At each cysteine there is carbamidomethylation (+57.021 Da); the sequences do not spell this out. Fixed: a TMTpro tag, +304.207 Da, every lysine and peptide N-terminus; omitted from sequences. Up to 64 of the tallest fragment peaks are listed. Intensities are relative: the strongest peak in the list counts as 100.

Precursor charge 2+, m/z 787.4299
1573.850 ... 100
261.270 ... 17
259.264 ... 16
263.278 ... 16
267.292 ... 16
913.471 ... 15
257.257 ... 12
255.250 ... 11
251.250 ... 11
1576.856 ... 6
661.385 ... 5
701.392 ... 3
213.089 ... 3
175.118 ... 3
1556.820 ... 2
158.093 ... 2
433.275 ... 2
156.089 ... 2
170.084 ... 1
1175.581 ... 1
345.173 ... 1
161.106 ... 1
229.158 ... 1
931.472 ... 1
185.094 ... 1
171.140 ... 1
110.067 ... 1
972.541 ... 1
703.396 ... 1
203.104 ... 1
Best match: QLDPDVVEAQR (0.90)
Chemical formula: C61[13C]7H113N17[15N]2O23; Monoisotopic mass: 1572.8432 Da; Precursor error: +1.3 ppm; Matched intensity: 51%; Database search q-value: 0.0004; Source protein: Deubiquitinating protein VCPIP1 (Vcpip1, A0A8C2LPT1); Protein positions: 1095-1105; Stretches of unproven order: L2-D3, P4-D5, V7-Q10
Fragment ions: y1 +R (175.118), y6 (701.392), y8 +PD (913.471), b1 +Q (433.275), b3 +LD (661.385), b6 +PDV (972.541), y1-NH3 (158.093), p (1573.850)

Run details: Derived from Cricetulus griseus. The sample: run type: fraction series; strain: CHO-K1 GS; material: cells; extract: tryptic peptides, high pH reversed-phase fraction; fraction: fraction 1. The digest was prepared with trypsin. Spectra from timsTOF Pro.